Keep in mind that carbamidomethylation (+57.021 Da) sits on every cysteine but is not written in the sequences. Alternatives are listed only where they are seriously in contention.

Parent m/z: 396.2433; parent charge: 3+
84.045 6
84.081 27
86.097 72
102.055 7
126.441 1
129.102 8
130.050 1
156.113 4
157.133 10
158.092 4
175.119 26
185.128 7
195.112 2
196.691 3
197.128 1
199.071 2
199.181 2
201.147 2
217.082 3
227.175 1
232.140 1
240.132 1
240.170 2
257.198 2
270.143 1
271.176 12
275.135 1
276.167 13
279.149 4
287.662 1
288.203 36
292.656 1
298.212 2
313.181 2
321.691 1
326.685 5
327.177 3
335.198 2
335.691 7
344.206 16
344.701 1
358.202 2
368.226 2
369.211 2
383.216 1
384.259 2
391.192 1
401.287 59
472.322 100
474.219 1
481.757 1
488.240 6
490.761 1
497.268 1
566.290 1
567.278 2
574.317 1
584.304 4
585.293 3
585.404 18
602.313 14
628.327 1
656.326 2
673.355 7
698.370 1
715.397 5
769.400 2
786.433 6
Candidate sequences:
- KKESELAILR (99%)
Mods: none; Formula: C52H95N15O16; Calculated monoisotopic mass: 1185.7081 Da; Bonds covered: 6 of 9; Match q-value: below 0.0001; Species: Sordaria macrospora; Neutral mass: 1185.708 Da; Residues whose order the peaks leave open: E3-E5
Fragment matches: {"y4": 472.322, "immonium L/I": 86.097, "y3": 401.287, "y2": 288.203, "immonium K-NH3": 84.081, "y1": 175.119, "y5": 585.404, "b5": 602.313, "y2-NH3": 271.176, "LA-CO internal": 157.133, "b2^2+": 129.102, "immonium E": 102.055, "LA internal": 185.128, "b7": 786.433, "immonium E-H2O": 84.045, "b6": 715.397, "y1-NH3": 158.092, "b5-H2O": 584.304, "b5-NH3": 585.293, "ES internal": 217.082, "y3^2+": 201.147, "IL-CO internal": 199.181, "b6^2+": 358.202, "b3-NH3": 369.211, "b3-H2O": 368.226, "b2-NH3": 240.170, "ES-H2O internal": 199.071, "y3-NH3": 384.259, "b2": 257.198, "LAI internal": 298.212, "b6-NH3": 698.370, "IL internal": 227.175, "a5": 574.317, "KESE internal": 474.219, "b5-H2O^2+": 292.656}

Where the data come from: Derived from Sordaria macrospora. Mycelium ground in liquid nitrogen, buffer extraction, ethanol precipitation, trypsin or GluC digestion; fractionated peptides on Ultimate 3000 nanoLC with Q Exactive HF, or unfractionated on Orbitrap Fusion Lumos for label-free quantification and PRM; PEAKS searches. Protease for the digest: trypsin.